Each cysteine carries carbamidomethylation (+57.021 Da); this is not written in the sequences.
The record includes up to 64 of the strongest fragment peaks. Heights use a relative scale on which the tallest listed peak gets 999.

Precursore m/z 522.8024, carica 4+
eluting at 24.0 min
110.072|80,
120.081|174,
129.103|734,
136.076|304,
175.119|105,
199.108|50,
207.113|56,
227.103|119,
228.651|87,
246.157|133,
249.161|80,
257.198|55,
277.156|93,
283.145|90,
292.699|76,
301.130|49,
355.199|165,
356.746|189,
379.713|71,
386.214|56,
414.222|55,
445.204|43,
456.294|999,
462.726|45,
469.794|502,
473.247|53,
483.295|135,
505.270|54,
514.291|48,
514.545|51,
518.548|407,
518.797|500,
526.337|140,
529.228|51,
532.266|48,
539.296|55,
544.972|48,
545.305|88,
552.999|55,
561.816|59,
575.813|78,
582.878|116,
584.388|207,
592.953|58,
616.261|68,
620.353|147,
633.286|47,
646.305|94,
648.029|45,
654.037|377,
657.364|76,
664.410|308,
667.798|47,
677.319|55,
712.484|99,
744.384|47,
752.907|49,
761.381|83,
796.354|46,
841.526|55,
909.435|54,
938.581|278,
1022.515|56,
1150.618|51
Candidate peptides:
- KTSDNSKYLLPEKKPLAR, 99%
Mods: none
Calculated mass: 2087.1739 Da
Mass error: +3.2 ppm
Bonds covered: 14 of 17
Source protein: Ankyrin repeat domain-containing protein 55 (ANKRD55, Q3KP44)
Position in protein: 409-426
Protein's organism: Homo sapiens
Order not shown by the fragments: S3-D4, N5-S6, P15-L16
Ions assigned: 136.076 = Imm-Y, 175.119 = y1, 199.108 = int. PE-28, 227.103 = int. PE, 228.651 = y4^2+, 246.157 = y2, 249.161 = int. YL-28, 257.198 = int. KK, 277.156 = int. YL, 292.699 = y5^2+, 355.199 = int. PEK, 356.746 = y6^2+, 445.204 = int. DNSK, 456.294 = y4, 462.726 = b8^2+, 469.794 = y8^2+, 483.295 = int. PEKK, 518.548 = precursor-17^4+, 518.797 = precursor-17^4+ 13C, 526.337 = y9^2+, 529.228 = b5-17, 544.972 = b14^3+, 545.305 = b14^3+ 13C, 552.999 = y14^3+, 575.813 = b10^2+, 582.878 = y10^2+, 584.388 = y5, 616.261 = b6-17, 620.353 = y16^3+, 633.286 = b6, 654.037 = y17^3+, 664.410 = y11^2+, 712.484 = y6, 752.907 = b13^2+, 761.381 = b7, 841.526 = y7, 938.581 = y8, 1150.618 = b10

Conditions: Species sampled: Homo sapiens. Protein cleavage by trypsin. MS2 fragmentation method: HCD.